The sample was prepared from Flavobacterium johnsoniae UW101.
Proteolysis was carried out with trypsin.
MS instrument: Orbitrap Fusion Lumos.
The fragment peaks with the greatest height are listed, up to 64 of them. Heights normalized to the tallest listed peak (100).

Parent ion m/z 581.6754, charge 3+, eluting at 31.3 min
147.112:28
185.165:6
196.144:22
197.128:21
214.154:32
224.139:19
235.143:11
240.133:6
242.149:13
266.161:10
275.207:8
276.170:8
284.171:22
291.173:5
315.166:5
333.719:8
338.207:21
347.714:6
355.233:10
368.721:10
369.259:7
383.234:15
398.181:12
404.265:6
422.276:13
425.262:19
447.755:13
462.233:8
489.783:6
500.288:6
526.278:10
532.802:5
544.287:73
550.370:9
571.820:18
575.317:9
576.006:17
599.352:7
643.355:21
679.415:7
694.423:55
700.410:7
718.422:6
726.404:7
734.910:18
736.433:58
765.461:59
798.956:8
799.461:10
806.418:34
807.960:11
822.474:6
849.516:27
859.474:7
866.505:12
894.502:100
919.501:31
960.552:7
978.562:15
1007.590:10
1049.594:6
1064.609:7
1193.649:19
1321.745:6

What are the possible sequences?
#1 VLRPDIAELGEKFKK (very strong, 99%)

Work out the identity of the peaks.
mz,ion
894.502,b8
765.461,b7
736.433,y6
694.423,b6
147.112,y1
849.516,y7
425.262,y7²⁺
1193.649,b11
734.910,b13²⁺
383.234,b7²⁺
978.562,y8
447.755,b8²⁺
422.276,y3
866.505,a8
799.461,b14²⁺+i
1007.590,b9
368.721,y6²⁺
550.370,y4
798.956,b14²⁺
276.170,KF internal
462.233,GEKF internal
275.207,y2
960.552,y8-H2O
369.259,b3
1064.609,b10
679.415,y5
718.422,y6-H2O
404.265,y3-H2O
1321.745,b12
347.714,b6²⁺
185.165,a2
1049.594,y9
822.474,y14²⁺
489.783,y8²⁺
315.166,GEK internal
291.173,b5²⁺
532.802,b10²⁺
Looks chimeric with: QLIYVPYHK/2 at m/z 580.82, with b2 242.149, y2 284.171, b3 355.233, y4 544.287, y5 643.355, y6 806.418, y7 919.501